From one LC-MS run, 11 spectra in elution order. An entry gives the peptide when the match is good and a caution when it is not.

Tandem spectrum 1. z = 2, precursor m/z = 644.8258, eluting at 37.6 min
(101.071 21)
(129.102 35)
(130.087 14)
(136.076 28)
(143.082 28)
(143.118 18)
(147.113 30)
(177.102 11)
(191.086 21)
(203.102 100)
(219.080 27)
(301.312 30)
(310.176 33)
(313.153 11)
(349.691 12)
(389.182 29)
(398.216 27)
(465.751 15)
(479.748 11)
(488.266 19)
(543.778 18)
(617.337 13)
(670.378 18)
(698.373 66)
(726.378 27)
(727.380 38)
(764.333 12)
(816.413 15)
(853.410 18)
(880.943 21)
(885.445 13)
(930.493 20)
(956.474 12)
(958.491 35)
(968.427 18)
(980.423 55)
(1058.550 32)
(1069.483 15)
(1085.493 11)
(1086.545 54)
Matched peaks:
203.102 → y(2) +PS
698.373 → b(6)
349.691 → b(6)²⁺
398.216 → b(7)²⁺ +P
958.491 → b(8) +Y
479.748 → b(8)²⁺
1086.545 → b(9) +Q
543.778 → b(9)²⁺
313.153 → y(3)-H2O
670.378 → a(6)
930.493 → a(8)
1058.550 → a(9)
389.182 → internal PYQ
101.071 → imm. Q
136.076 → imm. Y
Ranked matches:
1. TVRHGFPYQPS (prob. 0.70)

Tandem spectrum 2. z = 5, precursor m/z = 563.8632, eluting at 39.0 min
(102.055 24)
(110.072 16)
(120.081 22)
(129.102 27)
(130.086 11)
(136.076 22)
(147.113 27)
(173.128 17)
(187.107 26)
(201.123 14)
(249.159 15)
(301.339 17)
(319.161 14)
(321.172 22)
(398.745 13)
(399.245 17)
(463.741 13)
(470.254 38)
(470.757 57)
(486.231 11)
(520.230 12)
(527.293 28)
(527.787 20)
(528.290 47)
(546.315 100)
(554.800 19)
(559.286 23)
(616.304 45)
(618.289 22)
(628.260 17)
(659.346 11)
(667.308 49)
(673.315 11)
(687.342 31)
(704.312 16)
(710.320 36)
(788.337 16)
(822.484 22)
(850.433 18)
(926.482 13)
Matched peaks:
147.113 → y(1) +K
319.161 → y(3) +GD
673.315 → y(7)
788.337 → y(8) +D
520.230 → y(10)²⁺ +NH
628.260 → y(12)²⁺ +SE
618.289 → y(18)³⁺
667.308 → y(19)³⁺ +F
710.320 → y(20)³⁺ +E
559.286 → b(5)
616.304 → b(6) +G
687.342 → b(7) +A
129.102 → y(1)-H2O
130.086 → y(1)-NH3
659.346 → a(7)
102.055 → imm. E
110.072 → imm. H
120.081 → imm. F
Ranked matches:
1. SRSLDGAEFSRPASVSENHDAGPEGDK (prob. 0.90)
Monoisotopic mass: 2814.2805 Da
Intensity explained: 42%
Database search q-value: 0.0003
Taxon: Mus musculus
Stretches of unproven order: S1-D5, S10-V15, S16-E17, N18-H19, A21-E24, G25-D26

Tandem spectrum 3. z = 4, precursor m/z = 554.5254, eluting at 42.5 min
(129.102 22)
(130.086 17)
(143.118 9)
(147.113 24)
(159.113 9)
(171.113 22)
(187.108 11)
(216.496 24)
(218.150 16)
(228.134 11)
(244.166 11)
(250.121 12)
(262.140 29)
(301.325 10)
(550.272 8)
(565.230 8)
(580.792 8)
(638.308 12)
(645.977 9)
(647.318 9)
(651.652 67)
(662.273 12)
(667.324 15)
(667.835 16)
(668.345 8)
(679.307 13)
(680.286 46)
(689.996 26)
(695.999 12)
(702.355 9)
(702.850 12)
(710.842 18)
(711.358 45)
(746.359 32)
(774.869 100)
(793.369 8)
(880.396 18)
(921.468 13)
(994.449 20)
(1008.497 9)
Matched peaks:
147.113 → y(1) +K
262.140 → y(2) +D
711.358 → y(13)²⁺
680.286 → b(6)
793.369 → b(7) +I
880.396 → b(8) +S
651.652 → b(18)³⁺
689.996 → b(19)³⁺ +D
129.102 → y(1)-H2O
130.086 → y(1)-NH3
702.850 → y(13)-NH3²⁺
662.273 → b(6)-H2O
Ranked matches:
1. RMSMSSISSGSARRPVFDDK isolated at M+1 (prob. 0.90)
Monoisotopic mass: 2213.0681 Da
Intensity explained: 42%
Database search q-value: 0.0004
Taxon: Mus musculus
Stretches of unproven order: R1-S6, S9-D18

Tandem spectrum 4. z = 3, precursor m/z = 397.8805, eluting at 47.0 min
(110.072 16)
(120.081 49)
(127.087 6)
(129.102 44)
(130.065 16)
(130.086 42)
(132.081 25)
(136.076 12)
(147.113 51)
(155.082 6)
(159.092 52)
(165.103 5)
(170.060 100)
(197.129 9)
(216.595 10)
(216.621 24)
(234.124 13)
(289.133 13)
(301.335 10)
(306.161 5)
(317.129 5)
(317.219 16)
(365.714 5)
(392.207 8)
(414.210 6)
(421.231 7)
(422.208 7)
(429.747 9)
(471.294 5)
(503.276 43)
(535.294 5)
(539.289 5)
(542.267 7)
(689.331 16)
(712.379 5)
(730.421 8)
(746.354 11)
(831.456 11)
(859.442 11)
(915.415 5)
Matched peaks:
147.113 → y(1) +K
317.219 → y(3) +GL
730.421 → y(7)
365.714 → y(7)²⁺
429.747 → y(8)²⁺ +Q
129.102 → y(1)-H2O
130.086 → y(1)-NH3
421.231 → y(8)-NH3²⁺
915.415 → b(8)-NH3
306.161 → a(2)
392.207 → precursor-NH3³⁺
414.210 → internal ARAN[+0.9840]
503.276 → internal FQAR
120.081 → imm. F
159.092 → imm. W
Ranked matches:
1. WFQARAN[+0.9840]GLK (prob. 0.70)

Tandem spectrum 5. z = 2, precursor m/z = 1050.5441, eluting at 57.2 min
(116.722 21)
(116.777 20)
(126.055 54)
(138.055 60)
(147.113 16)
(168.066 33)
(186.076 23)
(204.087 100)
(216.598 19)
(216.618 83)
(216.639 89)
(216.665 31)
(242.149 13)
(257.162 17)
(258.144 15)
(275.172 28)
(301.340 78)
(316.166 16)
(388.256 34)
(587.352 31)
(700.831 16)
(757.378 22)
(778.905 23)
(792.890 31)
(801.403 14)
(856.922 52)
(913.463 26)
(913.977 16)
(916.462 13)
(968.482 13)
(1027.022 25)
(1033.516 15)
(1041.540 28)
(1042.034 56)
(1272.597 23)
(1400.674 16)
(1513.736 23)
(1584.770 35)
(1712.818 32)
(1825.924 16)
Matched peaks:
147.113 → y(1) +K
275.172 → y(2) +Q
388.256 → y(3) +L
587.352 → y(5) +AQ
778.905 → y(13)²⁺
316.166 → b(3) +FPA
916.462 → b(8)
1272.597 → b(11) +NNQ
1400.674 → b(12) +Q
700.831 → b(12)²⁺
1513.736 → b(13) +L
757.378 → b(13)²⁺
1584.770 → b(14) +A
792.890 → b(14)²⁺
1712.818 → b(15) +Q
856.922 → b(15)²⁺
1825.924 → b(16) +L
913.463 → b(16)²⁺
257.162 → y(2)-H2O
258.144 → y(2)-NH3
968.482 → b(17)-H2O²⁺
1041.540 → precursor-H2O²⁺
1042.034 → precursor-NH3²⁺
242.149 → internal QL
Ranked matches:
1. FPAVETRN[+0.9840]NNQQLAQLQK (prob. 0.85)
Monoisotopic mass: 2099.0760 Da
Intensity explained: 47%
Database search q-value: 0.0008
Taxon: Mus musculus
Stretches of unproven order: F1-A3, V4-E5, T6-N8, N9-Q11

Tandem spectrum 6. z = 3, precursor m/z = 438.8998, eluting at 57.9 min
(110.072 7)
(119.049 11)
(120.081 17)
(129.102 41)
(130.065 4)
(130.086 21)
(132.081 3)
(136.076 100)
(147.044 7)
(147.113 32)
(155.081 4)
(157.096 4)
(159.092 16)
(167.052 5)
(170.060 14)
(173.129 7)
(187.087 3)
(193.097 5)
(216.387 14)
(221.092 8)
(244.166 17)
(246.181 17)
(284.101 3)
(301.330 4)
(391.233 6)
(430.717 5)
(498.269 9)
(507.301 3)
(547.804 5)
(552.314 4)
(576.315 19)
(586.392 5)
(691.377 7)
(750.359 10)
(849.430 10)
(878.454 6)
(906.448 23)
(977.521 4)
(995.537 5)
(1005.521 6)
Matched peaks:
147.113 → y(1) +K
246.181 → y(2) +V
995.537 → y(8)
498.269 → y(8)²⁺
547.804 → y(9)²⁺ +V
576.315 → y(10)²⁺ +G
221.092 → b(2) +YG
129.102 → y(1)-H2O
130.086 → y(1)-NH3
977.521 → y(8)-H2O
193.097 → a(2)
157.096 → internal GV
120.081 → imm. F
136.076 → imm. Y
Ranked matches:
1. YGVFMRVSEVK (prob. 0.99)
Monoisotopic mass: 1313.6802 Da
Intensity explained: 58%
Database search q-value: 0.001
Taxon: Mus musculus
Stretches of unproven order: F4-E9

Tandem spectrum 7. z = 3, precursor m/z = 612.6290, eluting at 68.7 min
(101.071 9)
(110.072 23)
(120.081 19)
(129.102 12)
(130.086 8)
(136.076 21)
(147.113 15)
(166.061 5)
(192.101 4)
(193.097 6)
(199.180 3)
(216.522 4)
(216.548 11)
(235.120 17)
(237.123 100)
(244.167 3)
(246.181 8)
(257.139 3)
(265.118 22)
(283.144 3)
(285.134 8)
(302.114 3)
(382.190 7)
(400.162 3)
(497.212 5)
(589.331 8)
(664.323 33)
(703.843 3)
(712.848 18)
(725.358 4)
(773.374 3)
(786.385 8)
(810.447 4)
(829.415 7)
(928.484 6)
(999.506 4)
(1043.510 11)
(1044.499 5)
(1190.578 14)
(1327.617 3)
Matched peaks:
147.113 → y(1) +K
246.181 → y(2) +V
589.331 → y(6)
829.415 → y(8) +SH[+15.9949]
928.484 → y(9) +V
1043.510 → y(10) +D
1190.578 → y(11) +F
664.323 → y(12)²⁺ +H
712.848 → y(13)²⁺ +P
786.385 → y(14)²⁺ +F
265.118 → b(2) +TY
129.102 → y(1)-H2O
130.086 → y(1)-NH3
725.358 → y(7)-NH3
703.843 → y(13)-H2O²⁺
237.123 → a(2)
235.120 → internal PH
257.139 → internal HF-CO
285.134 → internal HF
382.190 → internal FPH
400.162 → internal HFD
497.212 → internal PHFD
101.071 → imm. Q
110.072 → imm. H
120.081 → imm. F
136.076 → imm. Y
Ranked matches:
1. TYFPHFDVSH[+15.9949]GSAQVK (prob. 0.75)

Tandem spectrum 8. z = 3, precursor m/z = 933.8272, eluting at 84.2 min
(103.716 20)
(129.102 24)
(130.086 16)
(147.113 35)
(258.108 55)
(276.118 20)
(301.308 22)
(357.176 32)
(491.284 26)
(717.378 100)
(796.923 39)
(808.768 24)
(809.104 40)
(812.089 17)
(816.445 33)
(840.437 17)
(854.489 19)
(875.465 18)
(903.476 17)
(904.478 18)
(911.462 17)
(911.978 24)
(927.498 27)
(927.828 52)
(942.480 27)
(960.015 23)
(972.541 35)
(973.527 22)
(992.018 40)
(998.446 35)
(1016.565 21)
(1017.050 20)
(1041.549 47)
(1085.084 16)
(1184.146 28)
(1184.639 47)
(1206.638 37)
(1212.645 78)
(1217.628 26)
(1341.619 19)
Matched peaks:
147.113 → y(1) +K
491.284 → y(5)
717.378 → y(7) +PE
816.445 → y(8) +V
972.541 → y(10) +GV
1206.638 → y(12) +SF
903.476 → y(17)²⁺
960.015 → y(18)²⁺ +L
1016.565 → y(19)²⁺ +L
1085.084 → y(20)²⁺ +H
1184.146 → y(22)²⁺ +PT
1212.645 → y(23)²⁺ +G
904.478 → y(26)³⁺ +STV
276.118 → b(3) +SST
796.923 → b(15)²⁺
840.437 → b(16)²⁺ +S
942.480 → b(18)²⁺ +FG
992.018 → b(19)²⁺ +V
1041.549 → b(20)²⁺ +V
129.102 → y(1)-H2O
130.086 → y(1)-NH3
258.108 → b(3)-H2O
357.176 → b(4)-H2O
1217.628 → b(24)-H2O²⁺
927.498 → precursor-H2O³⁺
927.828 → precursor-NH3³⁺
1184.639 → y(22)²⁺ isotope
Ranked matches:
1. SSTVGPTHLLSRQIDSFGVVPESGSLK isolated at M+1 (prob. 0.99)
Monoisotopic mass: 2797.4610 Da
Intensity explained: 76%
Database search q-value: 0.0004
Taxon: Mus musculus
Stretches of unproven order: S2-T3, P6-T7, S11-D15, P21-E22, S23-L26

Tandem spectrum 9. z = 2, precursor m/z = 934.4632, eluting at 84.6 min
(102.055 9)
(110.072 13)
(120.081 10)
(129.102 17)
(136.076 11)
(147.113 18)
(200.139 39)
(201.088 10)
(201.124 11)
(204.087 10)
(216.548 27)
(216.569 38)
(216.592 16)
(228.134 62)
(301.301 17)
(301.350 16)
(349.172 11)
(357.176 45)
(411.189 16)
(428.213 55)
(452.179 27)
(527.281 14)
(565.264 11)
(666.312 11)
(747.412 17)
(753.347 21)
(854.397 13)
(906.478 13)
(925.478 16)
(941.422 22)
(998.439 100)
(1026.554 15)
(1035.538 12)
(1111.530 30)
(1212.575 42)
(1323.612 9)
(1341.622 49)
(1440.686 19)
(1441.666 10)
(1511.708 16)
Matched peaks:
147.113 → y(1) +K
349.172 → y(3) +SD
452.179 → y(4) +C
565.264 → y(5) +I
228.134 → b(2) +NL
357.176 → b(3) +E
428.213 → b(4) +A
527.281 → b(5) +V
129.102 → y(1)-H2O
411.189 → b(4)-NH3
200.139 → a(2)
102.055 → imm. E
Ranked matches:
1. NLEAVETLGSTSVICSDK isolated at M+2 (prob. 0.90)
Monoisotopic mass: 1864.9088 Da
Intensity explained: 35%
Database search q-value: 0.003
Taxon: Mus musculus
Stretches of unproven order: N1-L2, E6-V13, S16-D17

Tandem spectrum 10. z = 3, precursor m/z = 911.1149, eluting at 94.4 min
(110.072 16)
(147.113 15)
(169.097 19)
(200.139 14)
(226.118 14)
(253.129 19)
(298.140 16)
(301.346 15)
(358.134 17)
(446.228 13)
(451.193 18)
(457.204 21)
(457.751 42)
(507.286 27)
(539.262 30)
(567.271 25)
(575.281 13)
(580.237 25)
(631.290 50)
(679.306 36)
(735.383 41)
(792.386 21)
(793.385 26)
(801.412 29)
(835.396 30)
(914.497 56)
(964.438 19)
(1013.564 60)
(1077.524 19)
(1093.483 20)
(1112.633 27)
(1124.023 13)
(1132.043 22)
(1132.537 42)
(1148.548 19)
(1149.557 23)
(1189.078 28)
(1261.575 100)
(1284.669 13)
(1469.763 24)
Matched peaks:
147.113 → y(1) +K
451.193 → y(4) +CNS
580.237 → y(5) +E
679.306 → y(6) +V
835.396 → y(8) +GV
964.438 → y(9) +E
1093.483 → y(10) +E
1261.575 → y(12) +PA
631.290 → y(12)²⁺
801.412 → b(7)
914.497 → b(8) +L
457.751 → b(8)²⁺
1013.564 → b(9) +V
507.286 → b(9)²⁺
1112.633 → b(10) +V
1284.669 → b(12) +GD
1469.763 → b(14) +NA
735.383 → b(14)²⁺
169.097 → internal AP
298.140 → internal PAE
358.134 → internal GDNA
Ranked matches:
1. TLRCPVMLVVGDNAPAEEGVVECNSK isolated at M+1 (prob. 0.99)
Monoisotopic mass: 2729.3187 Da
Intensity explained: 64%
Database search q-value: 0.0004
Taxon: Mus musculus
Stretches of unproven order: T1-M7, G11-D12, N13-A14, P15-A16, G19-V20, C23-S25

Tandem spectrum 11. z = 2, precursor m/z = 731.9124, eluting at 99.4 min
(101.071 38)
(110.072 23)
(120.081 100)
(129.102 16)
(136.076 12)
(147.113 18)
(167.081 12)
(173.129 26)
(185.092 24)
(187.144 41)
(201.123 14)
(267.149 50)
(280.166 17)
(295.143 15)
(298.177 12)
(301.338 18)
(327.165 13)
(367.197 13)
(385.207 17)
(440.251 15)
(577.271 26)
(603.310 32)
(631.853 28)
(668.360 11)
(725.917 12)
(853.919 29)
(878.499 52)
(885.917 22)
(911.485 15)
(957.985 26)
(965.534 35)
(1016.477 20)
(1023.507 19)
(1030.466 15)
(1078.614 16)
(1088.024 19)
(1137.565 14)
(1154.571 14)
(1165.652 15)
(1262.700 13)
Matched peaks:
147.113 → y(1) +K
668.360 → y(6)
878.499 → y(8) +PL
965.534 → y(9) +S
1078.614 → y(10) +L
1165.652 → y(11) +S
1262.700 → y(12) +P
631.853 → y(12)²⁺
201.123 → b(2) +SL
298.177 → b(3) +P
385.207 → b(4) +S
129.102 → y(1)-H2O
280.166 → b(3)-H2O
367.197 → b(4)-H2O
173.129 → a(2)
167.081 → internal PS-H2O
185.092 → internal PS
120.081 → imm. F
Ranked matches:
1. SLPSLSPLSTVSFK (prob. 0.99)
Monoisotopic mass: 1461.8079 Da
Intensity explained: 47%
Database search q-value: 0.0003
Taxon: Mus musculus
Stretches of unproven order: S1-L2, P7-L8, S9-F13

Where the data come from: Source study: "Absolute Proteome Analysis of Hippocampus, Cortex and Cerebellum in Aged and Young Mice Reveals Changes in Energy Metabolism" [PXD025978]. In terms of species, the sample is from Mus musculus. Sample details: strain: C57BL/10J; extract: SDS lysate, MED FASP LysC and trypsin digest. The digestion used trypsin. MS instrument: Q Exactive HF | fragmentation: HCD.